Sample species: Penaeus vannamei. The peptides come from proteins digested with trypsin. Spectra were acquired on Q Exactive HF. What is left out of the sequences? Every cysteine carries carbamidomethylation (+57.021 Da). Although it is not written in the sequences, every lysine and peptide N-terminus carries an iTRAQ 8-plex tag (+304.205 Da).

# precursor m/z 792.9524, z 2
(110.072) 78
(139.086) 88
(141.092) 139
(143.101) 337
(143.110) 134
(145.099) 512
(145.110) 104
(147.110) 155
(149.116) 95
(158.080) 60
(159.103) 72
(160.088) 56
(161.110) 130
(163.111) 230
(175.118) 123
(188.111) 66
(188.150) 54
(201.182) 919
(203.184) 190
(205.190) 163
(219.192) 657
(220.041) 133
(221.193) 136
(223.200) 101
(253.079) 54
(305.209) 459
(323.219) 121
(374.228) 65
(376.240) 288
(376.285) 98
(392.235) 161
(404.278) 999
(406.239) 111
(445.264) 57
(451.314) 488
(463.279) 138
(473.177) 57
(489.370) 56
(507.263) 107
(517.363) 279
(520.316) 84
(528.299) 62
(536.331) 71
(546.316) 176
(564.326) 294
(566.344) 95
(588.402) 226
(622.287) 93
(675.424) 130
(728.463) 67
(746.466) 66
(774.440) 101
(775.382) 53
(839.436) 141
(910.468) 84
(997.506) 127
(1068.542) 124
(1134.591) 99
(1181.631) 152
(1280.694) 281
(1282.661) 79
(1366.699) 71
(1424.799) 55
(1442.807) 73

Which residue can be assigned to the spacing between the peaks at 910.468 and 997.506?
The residue matching the gap of 87.038 is serine (S), residue mass 87.032.

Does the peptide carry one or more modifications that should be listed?
No modification to report.

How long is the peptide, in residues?
The peptide is 10 residues long.

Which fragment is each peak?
{"305.209": "tag ion", "376.285": "a1", "404.278": "b1", "451.314": "y1", "489.370": "a2", "517.363": "b2", "566.344": "y2", "588.402": "b3", "675.424": "b4", "728.463": "b5-18", "746.466": "b5", "839.436": "y5", "910.468": "y6", "997.506": "y7", "1068.542": "y8", "1134.591": "b9", "1181.631": "y9"}

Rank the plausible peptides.
VIASAGSEDK
ID confidence: 99%

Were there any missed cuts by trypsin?
Missed cleavages: none.